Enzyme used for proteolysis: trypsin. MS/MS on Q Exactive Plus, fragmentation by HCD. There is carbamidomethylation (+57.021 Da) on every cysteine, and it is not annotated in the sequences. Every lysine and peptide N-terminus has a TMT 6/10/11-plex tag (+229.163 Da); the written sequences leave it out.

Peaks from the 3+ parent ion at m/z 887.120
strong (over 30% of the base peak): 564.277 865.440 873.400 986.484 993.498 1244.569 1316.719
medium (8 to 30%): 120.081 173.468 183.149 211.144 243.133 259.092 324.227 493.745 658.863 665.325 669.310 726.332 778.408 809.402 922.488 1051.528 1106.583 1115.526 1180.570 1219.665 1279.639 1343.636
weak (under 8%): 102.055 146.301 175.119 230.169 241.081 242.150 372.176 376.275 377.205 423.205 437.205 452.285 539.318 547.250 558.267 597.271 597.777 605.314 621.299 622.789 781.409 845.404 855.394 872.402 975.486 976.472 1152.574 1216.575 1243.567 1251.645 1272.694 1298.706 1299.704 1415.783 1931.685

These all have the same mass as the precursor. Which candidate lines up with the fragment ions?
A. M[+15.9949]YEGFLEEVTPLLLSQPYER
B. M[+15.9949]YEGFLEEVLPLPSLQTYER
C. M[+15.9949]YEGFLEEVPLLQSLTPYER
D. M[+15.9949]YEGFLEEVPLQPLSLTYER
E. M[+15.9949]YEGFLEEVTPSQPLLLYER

C fits best. The counts of b and y ions that match are 13 for A, 15 for B, 19 for C, 14 for D and 12 for E.

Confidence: high, 99%
Fragment assignments: 175.119 is y1; 564.277 is y4; 665.325 is y5; 778.408 is y6; 865.440 is y7; 993.498 is y8; 1106.583 is y9; 1219.665 is y10; 1316.719 is y11; 658.863 is y11^2; 1415.783 is y12; 377.205 is b1; 669.310 is b3; 726.332 is b4; 873.400 is b5; 986.484 is b6; 1115.526 is b7; 1244.569 is b8; 1343.636 is b9; 547.250 is y4-NH3; 975.486 is y8-H2O; 976.472 is y8-NH3; 1298.706 is y11-H2O; 605.314 is b3-CH4SO; 809.402 is b5-CH4SO; 855.394 is b5-H2O; 922.488 is b6-CH4SO; 1051.528 is b7-CH4SO; 1180.570 is b8-CH4SO; 1279.639 is b9-CH4SO; 845.404 is a5; 1216.575 is a8; 183.149 is internal PL-CO; 211.144 is internal PL; 241.081 is internal EE-H2O; 242.150 is internal LQ; 243.133 is internal LE; 259.092 is internal EE; 324.227 is internal PLL; 372.176 is internal LEE; 452.285 is internal PLLQ; 539.318 is internal PLLQS; 102.055 is E immonium; 120.081 is F immonium; 230.169 is tag ion